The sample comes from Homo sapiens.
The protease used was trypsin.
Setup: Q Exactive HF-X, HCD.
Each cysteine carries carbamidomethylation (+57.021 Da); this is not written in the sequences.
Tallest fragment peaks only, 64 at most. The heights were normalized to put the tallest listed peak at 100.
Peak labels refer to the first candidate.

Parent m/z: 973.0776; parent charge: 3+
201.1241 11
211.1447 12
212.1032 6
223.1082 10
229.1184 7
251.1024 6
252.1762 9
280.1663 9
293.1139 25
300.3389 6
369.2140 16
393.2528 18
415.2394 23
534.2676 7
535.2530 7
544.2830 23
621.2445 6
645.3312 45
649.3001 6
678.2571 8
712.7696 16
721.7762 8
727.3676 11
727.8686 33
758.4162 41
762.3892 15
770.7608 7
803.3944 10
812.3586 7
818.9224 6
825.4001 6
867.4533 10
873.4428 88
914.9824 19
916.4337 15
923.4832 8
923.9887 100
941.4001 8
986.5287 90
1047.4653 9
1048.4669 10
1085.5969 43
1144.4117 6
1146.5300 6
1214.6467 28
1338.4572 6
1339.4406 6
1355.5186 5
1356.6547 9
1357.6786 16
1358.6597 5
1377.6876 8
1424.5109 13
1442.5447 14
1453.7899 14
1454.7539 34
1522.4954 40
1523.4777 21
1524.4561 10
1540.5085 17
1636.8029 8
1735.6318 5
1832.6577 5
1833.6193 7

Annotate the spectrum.
201.12 (internal EV-CO); 212.10 (b2); 223.11 (internal SY-CO); 229.12 (internal EV); 251.10 (internal SY); 252.18 (y2); 293.11 (internal YE); 415.24 (y3); 534.27 (b5); 535.25 (internal PPPQD); 544.28 (y4); 645.33 (y5); 649.30 (b6); 758.42 (y6); 812.36 (b7); 873.44 (y7); 941.40 (b8); 986.53 (y8); 1085.60 (y9); 1214.65 (y10); 1338.46 (b11); 1377.69 (y11); 1442.54 (b13-H3PO4); 1522.50 (b13-H2O); 1523.48 (b13-NH3); 1540.51 (b13)

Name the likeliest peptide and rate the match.
NPPPQDYES(ph)DDDSYEVLDLTEYAR(+6)
Match confidence: 95%